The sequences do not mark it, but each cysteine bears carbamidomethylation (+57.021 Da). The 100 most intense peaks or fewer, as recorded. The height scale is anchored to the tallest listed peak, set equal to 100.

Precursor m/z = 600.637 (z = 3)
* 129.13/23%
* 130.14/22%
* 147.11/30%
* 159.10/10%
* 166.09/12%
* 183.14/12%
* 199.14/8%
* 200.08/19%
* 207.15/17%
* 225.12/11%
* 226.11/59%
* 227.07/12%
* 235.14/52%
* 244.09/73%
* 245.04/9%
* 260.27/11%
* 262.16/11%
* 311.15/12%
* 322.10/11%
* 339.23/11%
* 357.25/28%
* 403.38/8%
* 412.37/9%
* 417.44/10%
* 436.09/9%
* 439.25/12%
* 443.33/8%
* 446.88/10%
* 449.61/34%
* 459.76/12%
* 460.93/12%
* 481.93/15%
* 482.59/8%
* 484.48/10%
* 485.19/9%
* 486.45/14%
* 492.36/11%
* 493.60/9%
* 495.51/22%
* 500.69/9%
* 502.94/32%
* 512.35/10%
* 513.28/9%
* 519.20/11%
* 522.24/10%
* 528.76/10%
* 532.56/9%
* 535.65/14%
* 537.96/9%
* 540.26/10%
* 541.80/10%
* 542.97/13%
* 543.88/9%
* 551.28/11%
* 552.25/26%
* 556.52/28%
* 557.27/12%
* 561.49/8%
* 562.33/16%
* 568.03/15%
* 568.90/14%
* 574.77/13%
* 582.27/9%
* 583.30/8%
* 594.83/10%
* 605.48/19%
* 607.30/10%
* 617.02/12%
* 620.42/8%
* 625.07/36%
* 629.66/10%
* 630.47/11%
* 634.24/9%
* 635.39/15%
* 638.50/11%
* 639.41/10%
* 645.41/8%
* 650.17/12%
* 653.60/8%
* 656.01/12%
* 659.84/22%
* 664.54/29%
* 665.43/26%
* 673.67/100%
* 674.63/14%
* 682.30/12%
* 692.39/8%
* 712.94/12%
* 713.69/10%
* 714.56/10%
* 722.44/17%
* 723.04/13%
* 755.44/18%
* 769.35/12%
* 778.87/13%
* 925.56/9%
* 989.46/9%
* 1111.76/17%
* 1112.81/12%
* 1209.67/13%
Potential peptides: {"ENLPHSVAGTRNS(ph)PLK": "moderate", "ENLPHSVAGT(ph)RNSPLK": "very weak"}
Protein's organism: Saccharomyces cerevisiae | Precursor neutral mass: 1798.889 Da
Interpreted peaks under the best match: 129.13: y1-H2O | 147.11: y1 | 226.11: b2-H2O | 244.09: b2 | 260.27: y2 | 339.23: y3-H2O or b3-H2O | 357.25: y3 or b3 | 512.35: y9^2+ | 540.26: y5-H3PO4 | 568.03: prec-H3PO4^3+ | 594.83: prec-H2O^3+ | 605.48: y11^2+ | 625.07: y12-H3PO4^2+ | 722.44: b13^2+ or y13^2+ | 778.87: y14^2+ or b15-H3PO4^2+ | 1209.67: y11

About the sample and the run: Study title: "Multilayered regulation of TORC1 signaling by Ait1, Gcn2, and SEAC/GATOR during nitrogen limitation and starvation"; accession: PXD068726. Source organism: Saccharomyces cerevisiae. Digestion: trypsin. Instrument for these spectra: Orbitrap Fusion Lumos. Expect fragment mass errors of up to 0.5 m/z.